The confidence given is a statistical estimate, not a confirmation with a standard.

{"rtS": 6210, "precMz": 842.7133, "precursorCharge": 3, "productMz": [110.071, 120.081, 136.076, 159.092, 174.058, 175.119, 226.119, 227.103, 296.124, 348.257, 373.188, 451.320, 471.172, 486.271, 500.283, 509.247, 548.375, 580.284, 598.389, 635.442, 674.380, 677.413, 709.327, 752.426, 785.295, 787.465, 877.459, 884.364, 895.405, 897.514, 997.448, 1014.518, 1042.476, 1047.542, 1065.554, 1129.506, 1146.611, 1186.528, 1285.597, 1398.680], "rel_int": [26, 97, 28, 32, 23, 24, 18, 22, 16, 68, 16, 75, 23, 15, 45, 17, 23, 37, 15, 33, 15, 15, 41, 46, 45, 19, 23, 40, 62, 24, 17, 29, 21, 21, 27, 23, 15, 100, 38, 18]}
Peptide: [Acetyl]-MAPEEDAGGEVLVGSFWEAGNYR
Probability correct: 99%
Elemental formula: C111H160N28O38S
Precursor error: +0.5 ppm
Explained intensity: 47%
Bonds covered: 11 of 22
From protein: Protein kinase C and casein kinase substrate in neurons 3 (Pacsin3, Q5I2Z0)
Location: 1-23
Species: Rattus norvegicus
Neutral mass: 2525.118 Da
Peak labels: {"120.081": "imm F", "136.076": "imm Y", "159.092": "imm W", "174.058": "b1", "175.119": "y1", "227.103": "internal PE", "471.172": "internal PEED", "509.247": "y4", "580.284": "y5", "709.327": "y6", "895.405": "y7", "1042.476": "y8", "1129.506": "y9", "1186.528": "y10", "1285.597": "y11", "1398.680": "y12"}

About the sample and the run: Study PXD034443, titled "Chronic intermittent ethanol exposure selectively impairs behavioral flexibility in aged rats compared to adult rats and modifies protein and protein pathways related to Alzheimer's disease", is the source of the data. Species sampled: Rattus norvegicus. Sample details: material: hippocampus; time: aged (70 weeks old at start); tmt mix: ethanol gavage and water gavage rats; fraction: 9. Proteolysis was carried out with trypsin. MS/MS acquired on Q Exactive HF.